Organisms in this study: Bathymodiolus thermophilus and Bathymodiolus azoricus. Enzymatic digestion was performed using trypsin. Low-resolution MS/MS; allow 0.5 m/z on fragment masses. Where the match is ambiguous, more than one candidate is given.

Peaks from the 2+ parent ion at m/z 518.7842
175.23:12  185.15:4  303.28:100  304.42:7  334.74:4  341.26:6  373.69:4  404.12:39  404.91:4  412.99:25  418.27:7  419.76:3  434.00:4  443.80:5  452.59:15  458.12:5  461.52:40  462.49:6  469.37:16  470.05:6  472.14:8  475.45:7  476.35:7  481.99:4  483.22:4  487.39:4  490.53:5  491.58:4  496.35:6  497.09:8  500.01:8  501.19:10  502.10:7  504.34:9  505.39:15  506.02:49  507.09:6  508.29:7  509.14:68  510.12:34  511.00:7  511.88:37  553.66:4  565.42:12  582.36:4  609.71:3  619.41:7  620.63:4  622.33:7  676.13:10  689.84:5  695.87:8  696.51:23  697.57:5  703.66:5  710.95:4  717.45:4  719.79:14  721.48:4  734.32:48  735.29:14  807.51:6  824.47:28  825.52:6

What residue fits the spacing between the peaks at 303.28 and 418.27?
Observed difference: 114.99. Matching residue: aspartate (D). Residue mass: 115.03.

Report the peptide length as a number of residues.
It contains 8 residues.

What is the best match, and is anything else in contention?
1. VLQMFDKR - very high

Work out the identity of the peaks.
y2 = 303.28; b6 = 734.32; y6 = 824.47; y6^2+ = 412.99; y5 = 696.51; y7^2+ = 469.37; b6 iso1 = 735.29; y1 = 175.23; y4 = 565.42; b4 = 472.14; b5 = 619.41; y3 = 418.27; y6 iso1 = 825.52; b3 = 341.26; y6-NH3 = 807.51; y5 iso1 = 697.57; a2 = 185.15; b6-NH3 = 717.45